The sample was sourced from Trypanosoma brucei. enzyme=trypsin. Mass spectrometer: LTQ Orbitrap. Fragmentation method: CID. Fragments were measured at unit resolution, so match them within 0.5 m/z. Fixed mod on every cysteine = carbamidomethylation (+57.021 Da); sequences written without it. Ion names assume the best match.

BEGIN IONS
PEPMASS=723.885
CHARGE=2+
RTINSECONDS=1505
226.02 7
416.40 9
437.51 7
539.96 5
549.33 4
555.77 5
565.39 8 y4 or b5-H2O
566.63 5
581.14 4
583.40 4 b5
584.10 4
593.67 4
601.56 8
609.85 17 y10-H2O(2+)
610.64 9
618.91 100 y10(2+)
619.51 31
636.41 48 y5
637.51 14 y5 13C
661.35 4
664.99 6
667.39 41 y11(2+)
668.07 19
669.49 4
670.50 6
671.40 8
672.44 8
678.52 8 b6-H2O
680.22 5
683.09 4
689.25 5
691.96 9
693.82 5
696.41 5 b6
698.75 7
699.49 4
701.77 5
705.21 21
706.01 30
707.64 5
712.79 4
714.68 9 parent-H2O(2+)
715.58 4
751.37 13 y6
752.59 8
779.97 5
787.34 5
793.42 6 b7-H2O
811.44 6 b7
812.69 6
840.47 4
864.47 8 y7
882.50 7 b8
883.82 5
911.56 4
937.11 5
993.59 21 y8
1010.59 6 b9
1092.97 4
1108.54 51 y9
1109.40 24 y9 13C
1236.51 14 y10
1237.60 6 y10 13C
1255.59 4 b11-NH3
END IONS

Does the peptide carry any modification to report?
Nope.

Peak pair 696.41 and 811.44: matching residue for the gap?
The gap amounts to 115.03; the matching residue is aspartate (D) at residue mass 115.03.

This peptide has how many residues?
It contains 12 residues.

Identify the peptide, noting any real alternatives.
  LPKDELDAQVYR, very strong, 99%

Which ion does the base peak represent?
The m/z 618.91 peak is y10(2+), meaning the last 10 residues (KDELDAQVYR), charge 2+.

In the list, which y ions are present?
y5, y6, y7, y8, y9, y10 and y11.